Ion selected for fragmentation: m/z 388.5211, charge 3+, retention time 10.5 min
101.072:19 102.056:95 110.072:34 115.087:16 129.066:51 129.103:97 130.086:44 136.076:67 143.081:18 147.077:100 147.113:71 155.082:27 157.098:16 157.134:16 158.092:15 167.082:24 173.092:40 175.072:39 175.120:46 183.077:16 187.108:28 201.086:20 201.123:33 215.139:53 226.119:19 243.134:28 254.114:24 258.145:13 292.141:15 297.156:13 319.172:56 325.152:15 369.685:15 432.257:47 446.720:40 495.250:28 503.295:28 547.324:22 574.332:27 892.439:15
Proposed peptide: SSPPGHYYQK, 0.90
Mods: none | Precursor error: +0.6 ppm | Share of listed intensity explained: 45% | Cleavages seen: 4 of 9 | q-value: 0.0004 | Observed mass: 1162.541 Da | Residues the ladder does not order: P4-G5, H6-Q9
Explained peaks: 147.113 y1 | 369.685 y5++ | 892.439 y7 | 446.720 y7++ | 495.250 y8++ | 175.072 b2 | 129.103 y1-H2O | 130.086 y1-NH3 | 258.145 y2-NH3 | 254.114 b3-H2O | 147.077 a2 | 292.141 internal PGH | 101.072 imm. Q | 110.072 imm. H | 136.076 imm. Y

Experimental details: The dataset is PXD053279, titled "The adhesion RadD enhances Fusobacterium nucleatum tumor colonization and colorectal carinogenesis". Species of origin: Homo sapiens. Sample details: strain: HCT116 (prey membrane proteins); material: streptavidin pull-down eluate; genotype: wild type F. nucleatum bait; treatment: bait: biotinylated F. nucleatum membrane proteins. enzyme=trypsin. Instrument: Q Exactive HF, HCD.